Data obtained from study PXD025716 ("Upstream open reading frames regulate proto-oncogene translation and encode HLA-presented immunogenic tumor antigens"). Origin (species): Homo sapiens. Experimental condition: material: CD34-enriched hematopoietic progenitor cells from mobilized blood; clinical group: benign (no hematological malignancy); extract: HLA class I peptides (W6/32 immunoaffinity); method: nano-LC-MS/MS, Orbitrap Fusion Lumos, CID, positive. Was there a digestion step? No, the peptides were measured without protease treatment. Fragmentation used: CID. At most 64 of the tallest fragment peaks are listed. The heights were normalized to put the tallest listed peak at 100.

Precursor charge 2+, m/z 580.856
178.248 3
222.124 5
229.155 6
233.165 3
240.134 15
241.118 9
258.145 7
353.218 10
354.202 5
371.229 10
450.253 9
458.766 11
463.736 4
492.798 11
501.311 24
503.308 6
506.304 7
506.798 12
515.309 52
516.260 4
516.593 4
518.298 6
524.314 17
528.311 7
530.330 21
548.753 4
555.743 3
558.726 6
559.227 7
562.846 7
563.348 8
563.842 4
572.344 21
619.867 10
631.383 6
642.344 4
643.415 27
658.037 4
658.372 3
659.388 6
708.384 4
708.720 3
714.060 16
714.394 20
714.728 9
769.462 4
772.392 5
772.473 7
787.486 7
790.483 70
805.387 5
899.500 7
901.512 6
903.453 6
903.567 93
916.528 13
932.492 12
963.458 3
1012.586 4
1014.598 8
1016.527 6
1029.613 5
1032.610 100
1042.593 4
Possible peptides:
* KEIFLRELI (prob. 0.99)
Monoisotopic mass: 1159.6965 Da
Intensity explained: 67%
Peaks accounted for:
1032.610	y8
903.567	y7
790.483	y6
515.309	b8(2+)
643.415	y5
572.344	p-NH3(2+)
530.330	y4
240.134	b2-H2O
916.528	b7
506.798	b8-NH3(2+)
458.766	b7(2+)
353.218	b3-H2O
371.229	b3
241.118	b2-NH3
450.253	b7-NH3(2+)
1014.598	y8-H2O
258.145	b2
506.304	b8-H2O(2+)
772.473	y6-H2O
899.500	b7-NH3
787.486	b6
631.383	b5
518.298	b4
1029.613	b8
354.202	b3-NH3
1012.586	b8-NH3